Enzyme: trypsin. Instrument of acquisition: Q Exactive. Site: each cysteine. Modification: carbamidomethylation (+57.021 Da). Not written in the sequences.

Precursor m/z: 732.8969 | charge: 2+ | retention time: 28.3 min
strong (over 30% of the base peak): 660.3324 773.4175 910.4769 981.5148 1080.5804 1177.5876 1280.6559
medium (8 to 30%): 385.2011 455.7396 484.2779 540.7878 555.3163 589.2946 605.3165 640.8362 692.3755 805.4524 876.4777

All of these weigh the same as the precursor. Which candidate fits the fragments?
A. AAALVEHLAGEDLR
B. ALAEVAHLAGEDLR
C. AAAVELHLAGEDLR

B fits best. How many b and y ions match? 10 for A, 16 for B and 10 for C.

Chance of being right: 99%
What each peak is: 455.7396 (y8++); 484.2779 (b5); 540.7878 (y10++); 555.3163 (b6); 589.2946 (y5); 605.3165 (y11++); 640.8362 (y12++); 660.3324 (y6); 692.3755 (b7); 773.4175 (y7); 805.4524 (b8); 910.4769 (y8); 981.5148 (y9); 1080.5804 (y10); 1177.5876 (b12); 1280.6559 (y12)